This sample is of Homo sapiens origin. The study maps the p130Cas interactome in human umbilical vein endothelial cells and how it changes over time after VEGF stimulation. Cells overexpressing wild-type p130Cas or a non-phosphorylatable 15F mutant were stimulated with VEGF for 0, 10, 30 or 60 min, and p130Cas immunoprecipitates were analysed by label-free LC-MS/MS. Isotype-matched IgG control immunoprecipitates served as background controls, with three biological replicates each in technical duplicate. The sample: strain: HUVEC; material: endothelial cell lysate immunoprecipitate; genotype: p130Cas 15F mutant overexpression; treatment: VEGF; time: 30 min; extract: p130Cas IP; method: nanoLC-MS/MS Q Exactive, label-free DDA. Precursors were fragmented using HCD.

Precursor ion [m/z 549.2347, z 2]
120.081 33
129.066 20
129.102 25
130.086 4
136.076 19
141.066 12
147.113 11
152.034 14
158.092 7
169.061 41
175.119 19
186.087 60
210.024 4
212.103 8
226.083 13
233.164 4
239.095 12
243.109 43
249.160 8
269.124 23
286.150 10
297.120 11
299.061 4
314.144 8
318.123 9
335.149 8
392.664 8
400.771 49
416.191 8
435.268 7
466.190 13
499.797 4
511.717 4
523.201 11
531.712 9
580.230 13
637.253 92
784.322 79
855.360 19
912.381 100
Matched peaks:
y1: 175.12
y2: 335.15
y3: 466.19
y4: 580.23
y5: 637.25
y6: 784.32
y6(2+): 392.66
y7: 855.36
y8: 912.38
b2: 186.09
b3: 243.11
b4: 314.14
y2-NH3: 318.12
b2-NH3: 169.06
b3-NH3: 226.08
b4-NH3: 297.12
a2: 158.09
a4: 286.15
int(GA): 129.07
imm. F: 120.08
Best candidate: GQGAFGNMC[Carbamidomethyl]R
Confidence: very strong
Theoretical neutral mass: 1096.4542 Da | Mass error: +0.6 ppm | Matched intensity: 72% | Protein: Large ribosomal subunit protein uL4 (RPL4, P36578) | Species: Homo sapiens | Neutral mass: 1096.455 Da | Order not fixed by the main ion series: G1-Q2